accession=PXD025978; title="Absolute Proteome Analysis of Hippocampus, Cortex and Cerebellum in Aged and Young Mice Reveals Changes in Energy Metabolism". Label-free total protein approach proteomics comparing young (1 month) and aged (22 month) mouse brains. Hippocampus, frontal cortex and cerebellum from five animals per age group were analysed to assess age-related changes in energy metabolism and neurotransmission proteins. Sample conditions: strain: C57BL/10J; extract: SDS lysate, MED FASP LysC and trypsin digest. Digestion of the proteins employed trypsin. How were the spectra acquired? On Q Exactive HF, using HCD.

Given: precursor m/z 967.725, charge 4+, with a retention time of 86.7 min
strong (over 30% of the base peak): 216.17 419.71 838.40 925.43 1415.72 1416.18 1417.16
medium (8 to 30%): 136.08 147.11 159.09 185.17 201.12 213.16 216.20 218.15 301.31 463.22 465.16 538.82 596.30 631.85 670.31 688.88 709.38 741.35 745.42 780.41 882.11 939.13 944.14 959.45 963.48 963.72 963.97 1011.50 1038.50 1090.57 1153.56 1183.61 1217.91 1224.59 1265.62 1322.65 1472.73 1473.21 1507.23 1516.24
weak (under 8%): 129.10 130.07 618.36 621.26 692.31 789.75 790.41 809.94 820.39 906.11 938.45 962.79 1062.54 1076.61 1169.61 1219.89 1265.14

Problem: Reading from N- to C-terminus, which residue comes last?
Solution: Lysine, i.e. K.

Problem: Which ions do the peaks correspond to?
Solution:
129.10: y1-H2O
136.08: imm. Y
147.11: y1
159.09: imm. W
185.17: a2
201.12: y2-NH3
213.16: b2
218.15: y2
419.71: y8^2
463.22: y9^2
465.16: int(YDAD)
538.82: b10^2
631.85: b11^2
670.31: y6
688.88: b12^2
741.35: y7
745.42: b13^2
809.94: b14^2
820.39: y8-H2O
838.40: y8
882.11: b22^3
925.43: y9
944.14: b24^3
963.48: parent-NH3^4
1038.50: y10
1076.61: b10
1090.57: b19^2
1153.56: y11
1183.61: b20^2
1224.59: y12
1265.14: b21^2
1322.65: b22^2
1507.23: b26-NH3^2

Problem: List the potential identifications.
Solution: LVLIRHGESAWNLENRFSGWYDADLSPAGHEEAK 0.99

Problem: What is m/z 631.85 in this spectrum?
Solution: m/z: 631.85 | Ion: b11^2 | Description: the first 11 residues (LVLIRHGESAW), charge 2+